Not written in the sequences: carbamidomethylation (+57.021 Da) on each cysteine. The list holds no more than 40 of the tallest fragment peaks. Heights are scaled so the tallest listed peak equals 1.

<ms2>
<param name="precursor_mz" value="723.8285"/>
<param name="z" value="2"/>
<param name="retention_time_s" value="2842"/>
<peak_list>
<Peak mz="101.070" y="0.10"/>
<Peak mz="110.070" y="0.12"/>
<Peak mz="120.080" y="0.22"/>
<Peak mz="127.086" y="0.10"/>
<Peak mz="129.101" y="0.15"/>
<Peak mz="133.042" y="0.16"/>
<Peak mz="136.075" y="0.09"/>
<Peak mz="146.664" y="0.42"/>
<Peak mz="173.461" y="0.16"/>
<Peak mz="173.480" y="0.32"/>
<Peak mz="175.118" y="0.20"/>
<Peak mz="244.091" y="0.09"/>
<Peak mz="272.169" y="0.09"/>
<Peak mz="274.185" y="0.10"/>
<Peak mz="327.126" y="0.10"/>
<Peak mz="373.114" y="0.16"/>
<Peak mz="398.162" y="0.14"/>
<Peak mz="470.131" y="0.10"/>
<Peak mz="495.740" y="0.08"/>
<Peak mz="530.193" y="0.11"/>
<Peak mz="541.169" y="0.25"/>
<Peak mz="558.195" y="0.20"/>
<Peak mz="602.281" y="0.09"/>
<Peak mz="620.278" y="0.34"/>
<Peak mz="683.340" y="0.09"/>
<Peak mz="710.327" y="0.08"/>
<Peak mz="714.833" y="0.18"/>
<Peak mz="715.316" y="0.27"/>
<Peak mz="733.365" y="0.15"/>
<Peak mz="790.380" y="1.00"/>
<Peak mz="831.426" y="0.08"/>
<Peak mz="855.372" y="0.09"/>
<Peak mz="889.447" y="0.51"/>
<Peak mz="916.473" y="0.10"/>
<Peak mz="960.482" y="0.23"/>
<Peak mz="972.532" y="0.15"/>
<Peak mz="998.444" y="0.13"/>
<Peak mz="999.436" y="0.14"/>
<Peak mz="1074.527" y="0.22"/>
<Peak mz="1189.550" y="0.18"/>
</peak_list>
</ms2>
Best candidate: CPDNAVGLGCVER
Est. probability: 0.99
Other candidates: n/a
Mods: only the fixed ones | Explained intensity: 56% | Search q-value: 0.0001 | Protein match: Nidogen-1 (H4Q32_009617, A0ABQ8M5G1) | Protein positions: 1099-1111 | Stretches of unproven order: C1-P2, G9-E12
Interpreted peaks: 133.042 is a(1) | 175.118 is y(1) | 327.126 is internal PDN | 373.114 is b(3) | 398.162 is internal PDNA | 470.131 is b(4)-NH3 | 541.169 is b(5)-NH3 | 558.195 is b(5) | 620.278 is y(5) | 715.316 is prec-NH3 2+ | 733.365 is y(6) | 790.380 is y(7) | 889.447 is y(8) | 960.482 is y(9) | 1074.527 is y(10) | 1189.550 is y(11)

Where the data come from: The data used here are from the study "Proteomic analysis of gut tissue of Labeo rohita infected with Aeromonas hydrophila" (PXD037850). Species of origin: Labeo rohita. Sample conditions: material: intestine tissue; treatment: vehicle (PBS injection); time: 48 hours post infection. Enzyme: trypsin. Which instrument and fragmentation? Orbitrap Fusion and HCD.